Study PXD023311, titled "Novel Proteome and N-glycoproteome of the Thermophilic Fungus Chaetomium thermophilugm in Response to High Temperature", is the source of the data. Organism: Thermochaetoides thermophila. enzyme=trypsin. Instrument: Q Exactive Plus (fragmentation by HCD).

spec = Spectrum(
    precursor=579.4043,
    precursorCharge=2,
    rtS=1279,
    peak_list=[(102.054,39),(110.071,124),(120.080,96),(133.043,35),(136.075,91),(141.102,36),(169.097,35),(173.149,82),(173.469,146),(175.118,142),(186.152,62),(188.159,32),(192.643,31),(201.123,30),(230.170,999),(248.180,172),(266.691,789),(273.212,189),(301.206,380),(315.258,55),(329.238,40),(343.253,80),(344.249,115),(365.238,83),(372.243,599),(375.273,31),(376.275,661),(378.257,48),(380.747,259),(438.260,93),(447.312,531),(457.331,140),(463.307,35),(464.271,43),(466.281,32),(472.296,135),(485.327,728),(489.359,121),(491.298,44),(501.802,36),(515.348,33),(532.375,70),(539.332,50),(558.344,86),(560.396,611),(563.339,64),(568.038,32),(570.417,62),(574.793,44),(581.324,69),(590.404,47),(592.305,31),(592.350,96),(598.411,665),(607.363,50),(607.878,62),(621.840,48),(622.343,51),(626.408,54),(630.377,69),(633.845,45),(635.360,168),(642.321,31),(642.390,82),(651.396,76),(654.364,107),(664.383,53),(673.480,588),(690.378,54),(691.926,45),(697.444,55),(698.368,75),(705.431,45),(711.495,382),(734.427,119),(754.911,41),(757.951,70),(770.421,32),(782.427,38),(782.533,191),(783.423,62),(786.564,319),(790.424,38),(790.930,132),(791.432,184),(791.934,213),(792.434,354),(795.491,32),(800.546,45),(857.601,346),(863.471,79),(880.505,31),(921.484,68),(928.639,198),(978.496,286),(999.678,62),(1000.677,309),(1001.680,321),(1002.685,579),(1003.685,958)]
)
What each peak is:
mz,ion
376.275,y1 +K(+229.16)
447.312,y2 +A
560.396,y3 +I
673.480,y4 +I
786.564,y5 +I
857.601,y6 +A
301.206,b1 +(+229.16)-A
372.243,b2 +A
485.327,b3 +I
598.411,b4 +I
711.495,b5 +I
782.533,b6 +A
273.212,a1
344.249,a2
457.331,a3
570.417,a4
230.170,whole tag
Ranking:
1. (+229.16)-AAIIIAK(+229.16) (prob. 0.99)
Elemental formula: C49[13C]8H102N10[15N]2O12
Theoretical neutral mass: 1156.7949 Da
Precursor mass error: -0.8 ppm
Matched intensity: 45%
Protein match: Small ribosomal subunit protein uS5 (CTHT_0047910, G0SAV4)
Location: 135-141
Taxon: Chaetomium thermophilum
Neutral mass: 1156.794 Da
Order taken from the database: none
Another precursor seems to contribute: (+229.16)-IEYVEDIDK(+229.16)R, charge 3, m/z 580.00; its peaks: y1 175.118, b2 472.296, y2 532.375, b3 635.360, b4 734.427, b5 863.471, b6 978.496